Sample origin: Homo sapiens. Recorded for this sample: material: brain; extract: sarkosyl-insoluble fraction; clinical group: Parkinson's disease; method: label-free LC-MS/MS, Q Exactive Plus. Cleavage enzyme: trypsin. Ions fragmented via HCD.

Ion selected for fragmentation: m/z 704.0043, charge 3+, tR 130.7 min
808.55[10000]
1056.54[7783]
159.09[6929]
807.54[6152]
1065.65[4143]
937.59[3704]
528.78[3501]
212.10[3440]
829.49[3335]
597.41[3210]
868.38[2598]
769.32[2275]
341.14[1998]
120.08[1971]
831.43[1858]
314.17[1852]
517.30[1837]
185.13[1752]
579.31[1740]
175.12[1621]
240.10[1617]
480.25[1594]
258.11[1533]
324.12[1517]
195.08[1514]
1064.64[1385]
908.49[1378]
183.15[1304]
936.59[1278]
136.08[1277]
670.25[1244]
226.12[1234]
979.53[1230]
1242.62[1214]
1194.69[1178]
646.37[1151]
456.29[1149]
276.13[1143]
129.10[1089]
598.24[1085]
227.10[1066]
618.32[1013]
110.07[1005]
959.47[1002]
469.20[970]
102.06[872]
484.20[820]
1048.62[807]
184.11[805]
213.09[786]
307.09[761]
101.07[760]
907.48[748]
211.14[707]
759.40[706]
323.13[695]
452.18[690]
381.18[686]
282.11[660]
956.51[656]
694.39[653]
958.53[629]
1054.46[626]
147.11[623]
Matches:
#1 C[Carbamidomethyl]EPPDAVVWPQNVEQVSR - 90%
Elemental formula: C91H140N26O30S; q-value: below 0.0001; Taxon: Homo sapiens
Peak labels: 101.07 [immonium Q] | 102.06 [immonium E] | 159.09 [immonium W] | 175.12 [y1] | 381.18 [int. PPDA] | 480.25 [y8(2+)] | 528.78 [y9(2+)] | 579.31 [int. PPDAVV] | 618.32 [y5] | 670.25 [b6] | 769.32 [b7] | 831.43 [y7] | 868.38 [b8] | 1054.46 [b9] | 1056.54 [y9] | 1242.62 [y10]
Likely interfering peptide: NPEQEPIPIVLR, 2+, precursor 702.89. Ions: 212.10 [b2] | 341.14 [b3] | 469.20 [b4] | 597.41 [y5] | 598.24 [b5] | 807.54 [y7] | 936.59 [y8] | 1064.64 [y9]